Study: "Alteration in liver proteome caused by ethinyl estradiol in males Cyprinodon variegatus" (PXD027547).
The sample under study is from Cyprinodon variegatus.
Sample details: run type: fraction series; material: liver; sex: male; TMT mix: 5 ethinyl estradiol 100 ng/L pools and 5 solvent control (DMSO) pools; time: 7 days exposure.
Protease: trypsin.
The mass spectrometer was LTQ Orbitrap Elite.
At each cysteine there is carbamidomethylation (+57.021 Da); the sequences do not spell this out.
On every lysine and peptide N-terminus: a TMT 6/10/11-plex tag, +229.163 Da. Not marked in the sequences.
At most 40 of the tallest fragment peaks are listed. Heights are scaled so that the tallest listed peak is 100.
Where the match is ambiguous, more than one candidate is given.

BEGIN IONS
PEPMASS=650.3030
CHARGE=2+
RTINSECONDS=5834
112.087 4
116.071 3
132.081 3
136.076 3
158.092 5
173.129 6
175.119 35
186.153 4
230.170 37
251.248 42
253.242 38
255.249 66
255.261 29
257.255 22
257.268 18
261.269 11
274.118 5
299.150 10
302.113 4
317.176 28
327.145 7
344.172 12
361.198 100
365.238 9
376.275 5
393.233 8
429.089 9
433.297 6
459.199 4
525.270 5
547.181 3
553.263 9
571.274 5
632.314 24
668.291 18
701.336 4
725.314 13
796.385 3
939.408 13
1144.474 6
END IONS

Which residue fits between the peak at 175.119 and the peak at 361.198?
The two peaks differ by 186.079; this matches tryptophan (W), residue mass 186.079.

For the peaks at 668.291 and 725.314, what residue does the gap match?
The step is 57.023; glycine (G) has residue mass 57.021 and matches it.

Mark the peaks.
y1 (175.119); y2 (361.198); y5 (632.314); b1 (393.233); b2 (553.263); b3 (668.291); b4 (725.314); b6 (939.408); y1-NH3 (158.092); y2-NH3 (344.172); y3-NH3 (459.199); a1 (365.238); a2 (525.270); int DW-CO (274.118); int DW (302.113); immonium R-NH3 (112.087); immonium Y (136.076); whole tag (230.170)

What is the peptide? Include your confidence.
YCN[Deamidated]GVDWR
Confidence: confident, 99%

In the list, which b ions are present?
b1, b2, b3, b4 and b6.

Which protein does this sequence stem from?
Eukaryotic translation initiation factor 3 subunit D (EIF3D, A0A3Q2C8L4), residues 366 to 373.

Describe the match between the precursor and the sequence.
Calculation gives m/z 650.3031, hence an error of -0.2 ppm.

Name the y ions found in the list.
y1, y2 and y5.